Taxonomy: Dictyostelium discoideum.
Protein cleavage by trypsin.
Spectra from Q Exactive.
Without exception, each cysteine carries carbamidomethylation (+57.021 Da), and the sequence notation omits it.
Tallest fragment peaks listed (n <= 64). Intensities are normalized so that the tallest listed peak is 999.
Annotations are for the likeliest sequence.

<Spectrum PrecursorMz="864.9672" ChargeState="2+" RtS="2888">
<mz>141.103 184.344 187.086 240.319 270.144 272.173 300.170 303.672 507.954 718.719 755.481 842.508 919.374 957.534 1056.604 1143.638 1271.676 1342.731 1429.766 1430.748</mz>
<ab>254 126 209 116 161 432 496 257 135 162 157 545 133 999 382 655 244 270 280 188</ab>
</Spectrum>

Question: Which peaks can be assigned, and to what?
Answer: 272.173 = y2; 755.481 = y7; 842.508 = y8; 957.534 = y9; 1056.604 = y10; 1143.638 = y11; 1342.731 = y13; 1429.766 = y14; 300.170 = b2

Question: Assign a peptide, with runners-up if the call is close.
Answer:
1. LWSAQSVN(deam)SVSLALPR (0.99)

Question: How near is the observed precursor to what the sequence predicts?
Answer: We calculate m/z 864.9676, so the error is -0.5 ppm.

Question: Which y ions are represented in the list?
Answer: y2, y7, y8, y9, y10, y11, y13 and y14.